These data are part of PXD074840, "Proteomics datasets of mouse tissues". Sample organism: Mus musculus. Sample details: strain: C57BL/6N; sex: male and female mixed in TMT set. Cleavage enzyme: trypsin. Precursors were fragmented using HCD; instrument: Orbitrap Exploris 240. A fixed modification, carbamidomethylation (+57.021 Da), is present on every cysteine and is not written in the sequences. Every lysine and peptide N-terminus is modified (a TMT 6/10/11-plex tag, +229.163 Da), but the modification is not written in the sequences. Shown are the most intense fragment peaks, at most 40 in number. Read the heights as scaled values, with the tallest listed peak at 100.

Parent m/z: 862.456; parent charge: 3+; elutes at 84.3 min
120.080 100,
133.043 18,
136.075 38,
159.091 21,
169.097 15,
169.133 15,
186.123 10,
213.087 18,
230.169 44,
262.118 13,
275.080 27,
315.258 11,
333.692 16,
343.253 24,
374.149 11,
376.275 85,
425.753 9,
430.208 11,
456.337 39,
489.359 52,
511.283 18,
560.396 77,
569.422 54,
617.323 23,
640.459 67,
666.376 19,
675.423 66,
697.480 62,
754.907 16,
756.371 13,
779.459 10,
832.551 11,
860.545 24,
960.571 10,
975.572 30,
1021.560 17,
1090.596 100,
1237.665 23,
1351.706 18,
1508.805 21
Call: LLLAGYDDFNCNVWDALK 0.99
Mods: only the fixed ones
Share of listed intensity explained: 82%
Backbone bonds with an ion: 15 of 17
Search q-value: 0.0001
Observed mass: 2584.346 Da
Order not fixed by the main ion series: C11-N12, V13-W14
Ions assigned:
120.080 100 <F immonium>,
133.043 18 <C(cam) immonium>,
136.075 38 <Y immonium>,
159.091 21 <W immonium>,
169.097 15 <?>,
169.133 15 <?>,
186.123 10 <?>,
213.087 18 <?>,
230.169 44 <tag ion>,
262.118 13 <internal FN>,
275.080 27 <internal NC>,
315.258 11 <a1>,
333.692 16 <?>,
343.253 24 <b1>,
374.149 11 <internal CNV>,
376.275 85 <y1>,
425.753 9 <?>,
430.208 11 <?>,
456.337 39 <b2>,
489.359 52 <y2>,
511.283 18 <?>,
560.396 77 <y3>,
569.422 54 <b3>,
617.323 23 <?>,
640.459 67 <b4>,
666.376 19 <?>,
675.423 66 <y4>,
697.480 62 <b5>,
754.907 16 <?>,
756.371 13 <?>,
779.459 10 <?>,
832.551 11 <a6>,
860.545 24 <b6>,
960.571 10 <y6>,
975.572 30 <b7>,
1021.560 17 <?>,
1090.596 100 <b8>,
1237.665 23 <b9>,
1351.706 18 <b10>,
1508.805 21 <?>